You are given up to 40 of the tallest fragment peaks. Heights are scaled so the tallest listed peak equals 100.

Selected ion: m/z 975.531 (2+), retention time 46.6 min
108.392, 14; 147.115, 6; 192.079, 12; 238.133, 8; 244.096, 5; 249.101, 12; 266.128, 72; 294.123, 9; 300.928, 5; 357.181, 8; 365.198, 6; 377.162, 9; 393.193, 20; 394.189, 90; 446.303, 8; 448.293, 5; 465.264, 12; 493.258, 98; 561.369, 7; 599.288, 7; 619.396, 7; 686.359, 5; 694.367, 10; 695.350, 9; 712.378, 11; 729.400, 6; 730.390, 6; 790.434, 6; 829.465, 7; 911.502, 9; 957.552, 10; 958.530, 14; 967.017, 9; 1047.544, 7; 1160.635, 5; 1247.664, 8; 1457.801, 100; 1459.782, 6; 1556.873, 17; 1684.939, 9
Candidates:
* [+57.0215]-AHQVPLSLEQNDLSTLK: moderate
* AH[+57.0215]QVPLSLEQNDLSTLK: very weak
These differ only in where the modification sits.
Source protein: Phosphoketolase family protein (C122C_1576, A0A9Q3SWF7)
Residues: 314-330
Organism: Leuconostoc gasicomitatum
Observed mass: 1949.047 Da
Matched peaks (best match):
147.115: y1 +K
561.369: y5
1047.544: y9
1160.635: y10 +L
1247.664: y11 +S
1457.801: y13 +PL
729.400: y13++
1556.873: y14 +V
1684.939: y15 +Q
911.502: y16++ +H
266.128: b2 +[+57.0215]-AH
394.189: b3 +Q
493.258: b4 +V
790.434: b7 +PLS
695.350: b12++
377.162: b3-NH3
238.133: a2
465.264: a4
967.017: precursor-NH3++
365.198: internal-HQV

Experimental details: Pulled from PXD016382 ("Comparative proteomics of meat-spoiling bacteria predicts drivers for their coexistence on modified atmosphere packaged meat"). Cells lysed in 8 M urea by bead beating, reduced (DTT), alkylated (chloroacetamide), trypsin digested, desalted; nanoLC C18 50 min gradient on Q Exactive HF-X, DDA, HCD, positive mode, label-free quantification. The proteins had been digested by trypsin. Setup: Q Exactive HF-X, HCD.